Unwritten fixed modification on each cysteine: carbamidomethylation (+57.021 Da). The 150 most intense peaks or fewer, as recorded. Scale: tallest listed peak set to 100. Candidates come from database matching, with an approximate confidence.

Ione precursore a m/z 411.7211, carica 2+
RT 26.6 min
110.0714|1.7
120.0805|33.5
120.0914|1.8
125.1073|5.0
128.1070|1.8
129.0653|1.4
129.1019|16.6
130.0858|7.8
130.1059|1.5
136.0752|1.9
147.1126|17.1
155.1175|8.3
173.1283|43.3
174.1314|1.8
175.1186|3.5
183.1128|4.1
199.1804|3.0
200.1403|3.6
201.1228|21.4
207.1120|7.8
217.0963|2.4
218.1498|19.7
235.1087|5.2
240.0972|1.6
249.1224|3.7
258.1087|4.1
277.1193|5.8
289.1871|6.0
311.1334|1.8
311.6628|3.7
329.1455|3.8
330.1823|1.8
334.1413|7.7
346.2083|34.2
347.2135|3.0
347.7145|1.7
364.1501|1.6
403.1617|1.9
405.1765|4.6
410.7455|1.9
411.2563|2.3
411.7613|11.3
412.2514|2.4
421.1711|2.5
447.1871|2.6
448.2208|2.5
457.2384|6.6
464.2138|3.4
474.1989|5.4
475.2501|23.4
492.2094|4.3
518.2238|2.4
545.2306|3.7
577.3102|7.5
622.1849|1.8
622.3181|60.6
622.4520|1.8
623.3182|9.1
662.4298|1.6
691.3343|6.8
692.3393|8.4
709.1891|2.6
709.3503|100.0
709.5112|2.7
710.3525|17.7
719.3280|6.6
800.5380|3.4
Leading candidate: LSFEGAAK (almost certain)
Modified residues: none; Error: -0.8 ppm; Explained intensity: 82%; Bond coverage: 7 of 7; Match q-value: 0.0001; Protein: Centromere protein V (Cenpv, Q9CXS4); Location: 104-111; Observed mass: 821.428 Da; Order taken from the database: none
Annotated peaks: imm. F 120.0805; int GA 129.0653; y1-H2O 129.1019; y1-NH3 130.0858; y1-H2O iso1 130.1059; y1 147.1126; a2 173.1283; a2 iso1 174.1314; b2-H2O 183.1128; y2-H2O 200.1403; b2 201.1228; int SF-CO 207.1120; int SF-H2O 217.0963; y2 218.1498; int SF 235.1087; int EGA-H2O 240.0972; int FE-CO 249.1224; int EGA 258.1087; int FE 277.1193; y3 289.1871; y6 2+ 311.6628; int EGAA 329.1455; b3-H2O 330.1823; int FEG 334.1413; y4 346.2083; y4 iso1 347.2135; int SFE 364.1501; int FEGA 405.1765; int SFEG 421.1711; y5-H2O 457.2384; y5 475.2501; y6 622.3181; y6 iso1 623.3182; y7-H2O 691.3343; y7 709.3503; y7 iso1 710.3525

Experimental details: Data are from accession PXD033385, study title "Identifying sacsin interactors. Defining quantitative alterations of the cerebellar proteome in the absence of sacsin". Species in the dataset: Homo sapiens and Mus musculus. Proteolytic enzyme: trypsin. Fragmentation type: HCD.